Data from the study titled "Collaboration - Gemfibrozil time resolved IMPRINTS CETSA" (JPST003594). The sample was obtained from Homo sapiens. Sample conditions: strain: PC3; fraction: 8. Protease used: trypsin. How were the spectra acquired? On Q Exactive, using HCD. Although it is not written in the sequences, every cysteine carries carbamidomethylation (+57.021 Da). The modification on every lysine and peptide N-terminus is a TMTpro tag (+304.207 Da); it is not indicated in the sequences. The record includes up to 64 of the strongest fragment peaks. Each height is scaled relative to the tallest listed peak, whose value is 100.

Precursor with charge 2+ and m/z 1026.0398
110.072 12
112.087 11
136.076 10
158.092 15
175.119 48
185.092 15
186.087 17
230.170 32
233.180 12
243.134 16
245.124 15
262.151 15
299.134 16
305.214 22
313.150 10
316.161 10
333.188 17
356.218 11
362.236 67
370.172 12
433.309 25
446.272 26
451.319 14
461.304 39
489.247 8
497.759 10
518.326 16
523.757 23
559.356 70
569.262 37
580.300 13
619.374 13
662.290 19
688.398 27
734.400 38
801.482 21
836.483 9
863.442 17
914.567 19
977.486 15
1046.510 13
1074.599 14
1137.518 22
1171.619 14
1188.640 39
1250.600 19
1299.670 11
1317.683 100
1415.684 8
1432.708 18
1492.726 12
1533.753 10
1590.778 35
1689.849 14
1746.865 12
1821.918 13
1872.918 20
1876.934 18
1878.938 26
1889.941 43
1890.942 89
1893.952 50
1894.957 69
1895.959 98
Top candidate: GVGTDENCLIEILASR
Certainty: almost certain, 99%
Could also be: none
Mods: only the fixed ones
Monoisotopic mass: 2050.0689 Da
Precursor error: -1.9 ppm
Backbone bonds with an ion: 15 of 15
Residues whose order the peaks leave open: none
Peaks accounted for:
110.072 12 ?
112.087 11 Imm-R-NH3
136.076 10 ?
158.092 15 y1-NH3
175.119 48 y1
185.092 15 ?
186.087 17 ?
230.170 32 ?
233.180 12 ?
243.134 16 int. IE
245.124 15 y2-NH3
262.151 15 y2
299.134 16 ?
305.214 22 intact tag
313.150 10 ?
316.161 10 y3-NH3
333.188 17 y3
356.218 11 int. LIE
362.236 67 b1
370.172 12 ?
433.309 25 a2
446.272 26 y4
451.319 14 ?
461.304 39 b2
489.247 8 ?
497.759 10 ?
518.326 16 b3
523.757 23 ?
559.356 70 y5
569.262 37 ?
580.300 13 ?
619.374 13 b4
662.290 19 ?
688.398 27 y6
734.400 38 b5
801.482 21 y7
836.483 9 ?
863.442 17 b6
914.567 19 y8
977.486 15 b7
1046.510 13 ?
1074.599 14 y9
1137.518 22 b8
1171.619 14 y10-NH3
1188.640 39 y10
1250.600 19 b9
1299.670 11 y11-H2O
1317.683 100 y11
1415.684 8 y12-NH3
1432.708 18 y12
1492.726 12 b11
1533.753 10 y13
1590.778 35 y14
1689.849 14 y15
1746.865 12 ?
1821.918 13 ?
1872.918 20 ?
1876.934 18 ?
1878.938 26 ?
1889.941 43 ?
1890.942 89 ?
1893.952 50 ?
1894.957 69 ?
1895.959 98 ?